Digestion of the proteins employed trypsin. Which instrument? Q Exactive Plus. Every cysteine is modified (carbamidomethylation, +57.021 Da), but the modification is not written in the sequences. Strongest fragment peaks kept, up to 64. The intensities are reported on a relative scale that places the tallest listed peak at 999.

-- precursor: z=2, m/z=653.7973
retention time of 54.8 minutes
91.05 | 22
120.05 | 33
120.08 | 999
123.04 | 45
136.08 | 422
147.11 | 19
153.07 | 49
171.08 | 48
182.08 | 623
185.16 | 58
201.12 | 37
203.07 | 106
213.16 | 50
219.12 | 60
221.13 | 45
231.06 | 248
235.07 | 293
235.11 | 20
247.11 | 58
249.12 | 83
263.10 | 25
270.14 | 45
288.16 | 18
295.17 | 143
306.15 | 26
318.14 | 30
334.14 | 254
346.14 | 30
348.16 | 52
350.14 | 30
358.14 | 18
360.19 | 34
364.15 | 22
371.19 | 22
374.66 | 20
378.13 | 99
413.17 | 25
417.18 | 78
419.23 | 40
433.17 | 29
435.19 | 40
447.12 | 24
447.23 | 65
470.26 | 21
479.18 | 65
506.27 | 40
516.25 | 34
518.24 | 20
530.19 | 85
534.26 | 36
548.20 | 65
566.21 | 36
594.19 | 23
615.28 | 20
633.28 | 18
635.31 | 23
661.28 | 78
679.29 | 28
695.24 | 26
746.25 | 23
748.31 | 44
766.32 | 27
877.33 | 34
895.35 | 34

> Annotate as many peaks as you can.
182.08 y1
295.17 y2
231.06 b2
378.13 b3
479.18 b4
566.21 b5
679.29 b6
766.32 b7
548.20 b5-H2O
661.28 b6-H2O
748.31 b7-H2O
895.35 b8-H2O
203.07 a2
350.14 a3
185.16 internal VL-CO
201.12 internal SL
213.16 internal VL
219.12 internal M[+15.9949]V-CO
221.13 internal FT-CO
235.07 internal SM[+15.9949]
235.11 internal DF-CO
247.11 internal M[+15.9949]V
249.12 internal FT
263.10 internal DF
270.14 internal SLS-H2O
288.16 internal SLS
334.14 internal SM[+15.9949]V
346.14 internal DFT-H2O
348.16 internal LSM[+15.9949]
360.19 internal M[+15.9949]VL
364.15 internal DFT
435.19 internal SLSM[+15.9949]
447.23 internal LSM[+15.9949]V
120.08 immonium F
136.08 immonium Y

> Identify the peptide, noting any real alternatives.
{"DDFTSLSM[+15.9949]VLY": "very strong, 99%"}

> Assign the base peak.
The signal at m/z 120.08 corresponds to immonium F, namely the immonium ion of phenylalanine.